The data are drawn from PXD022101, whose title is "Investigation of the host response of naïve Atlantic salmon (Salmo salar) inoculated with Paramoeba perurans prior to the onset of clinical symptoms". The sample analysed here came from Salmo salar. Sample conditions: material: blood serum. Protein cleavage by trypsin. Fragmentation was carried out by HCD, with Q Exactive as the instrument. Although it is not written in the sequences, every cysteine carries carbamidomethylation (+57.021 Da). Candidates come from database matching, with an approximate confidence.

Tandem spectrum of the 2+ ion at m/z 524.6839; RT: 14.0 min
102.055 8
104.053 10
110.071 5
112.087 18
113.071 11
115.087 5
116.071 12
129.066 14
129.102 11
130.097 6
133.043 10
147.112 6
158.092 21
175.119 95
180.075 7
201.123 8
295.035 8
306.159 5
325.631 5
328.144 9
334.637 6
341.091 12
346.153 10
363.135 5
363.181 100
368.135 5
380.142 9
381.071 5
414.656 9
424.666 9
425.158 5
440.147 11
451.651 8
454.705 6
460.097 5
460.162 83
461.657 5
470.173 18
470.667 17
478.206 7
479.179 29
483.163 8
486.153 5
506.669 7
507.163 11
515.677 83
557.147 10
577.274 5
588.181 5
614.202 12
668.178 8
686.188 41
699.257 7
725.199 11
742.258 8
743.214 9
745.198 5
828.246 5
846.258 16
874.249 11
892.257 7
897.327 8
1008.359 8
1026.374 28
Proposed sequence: ECCVDGMR with a sodium ion in place of a proton (+21.982 Da); the site is not settled 90%
Neutral mass: 1047.353 Da
Assignments:
102.055 8 unknown
104.053 10 imm(M)
110.071 5 unknown
112.087 18 imm(R-17)
113.071 11 unknown
115.087 5 unknown
116.071 12 unknown
129.066 14 unknown
129.102 11 unknown
130.097 6 unknown
133.043 10 imm(C(cam))
147.112 6 unknown
158.092 21 y1-17
175.119 95 y1
180.075 7 unknown
201.123 8 unknown
295.035 8 unknown
306.159 5 y2
325.631 5 unknown
328.144 9 unknown
334.637 6 unknown
341.091 12 unknown
346.153 10 y3-17
363.135 5 unknown
363.181 100 y3
368.135 5 unknown
380.142 9 unknown
381.071 5 unknown
414.656 9 unknown
424.666 9 unknown
425.158 5 unknown
440.147 11 unknown
451.651 8 unknown
454.705 6 unknown
460.097 5 unknown
460.162 83 unknown
461.657 5 unknown
470.173 18 unknown
470.667 17 unknown
478.206 7 y4
479.179 29 unknown
483.163 8 unknown
486.153 5 unknown
506.669 7 unknown
507.163 11 unknown
515.677 83 parent-18^2+
557.147 10 unknown
577.274 5 y5
588.181 5 unknown
614.202 12 unknown
668.178 8 b5-18
686.188 41 b5
699.257 7 unknown
725.199 11 b6-18
742.258 8 unknown
743.214 9 b6
745.198 5 unknown
828.246 5 unknown
846.258 16 a7
874.249 11 b7
892.257 7 unknown
897.327 8 unknown
1008.359 8 unknown
1026.374 28 unknown